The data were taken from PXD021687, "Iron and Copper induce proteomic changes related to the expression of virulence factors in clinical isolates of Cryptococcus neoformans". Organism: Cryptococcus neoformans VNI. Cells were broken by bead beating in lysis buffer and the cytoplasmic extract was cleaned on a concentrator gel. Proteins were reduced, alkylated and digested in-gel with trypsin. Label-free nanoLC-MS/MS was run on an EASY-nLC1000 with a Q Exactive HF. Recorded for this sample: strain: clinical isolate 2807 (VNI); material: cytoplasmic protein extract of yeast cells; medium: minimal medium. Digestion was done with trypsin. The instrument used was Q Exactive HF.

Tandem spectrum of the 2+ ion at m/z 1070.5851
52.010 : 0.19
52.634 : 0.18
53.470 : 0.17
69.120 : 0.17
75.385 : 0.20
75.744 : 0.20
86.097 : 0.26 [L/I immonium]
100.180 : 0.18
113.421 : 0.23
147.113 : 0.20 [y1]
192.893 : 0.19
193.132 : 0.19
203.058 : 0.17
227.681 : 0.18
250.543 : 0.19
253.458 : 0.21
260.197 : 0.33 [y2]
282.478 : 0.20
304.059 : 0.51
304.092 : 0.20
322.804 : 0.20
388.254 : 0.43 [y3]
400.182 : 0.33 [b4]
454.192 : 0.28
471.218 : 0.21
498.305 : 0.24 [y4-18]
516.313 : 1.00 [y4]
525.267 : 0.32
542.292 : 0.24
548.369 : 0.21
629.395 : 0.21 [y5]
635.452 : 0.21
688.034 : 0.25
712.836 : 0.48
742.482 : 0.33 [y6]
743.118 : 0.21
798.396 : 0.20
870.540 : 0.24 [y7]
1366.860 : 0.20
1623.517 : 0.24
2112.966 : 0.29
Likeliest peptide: VEGNGITSEAQALQLIQQIK 0.90
Modified residues: none | Elemental formula: C92H158N26O32 | Calculated mass: 2139.1535 Da | Precursor error: +1.0 ppm | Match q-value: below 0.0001 | From protein: VWFA domain-containing protein (CNAG_02585, J9VI43) | Location: 316-335 | Precursor neutral mass: 2139.156 Da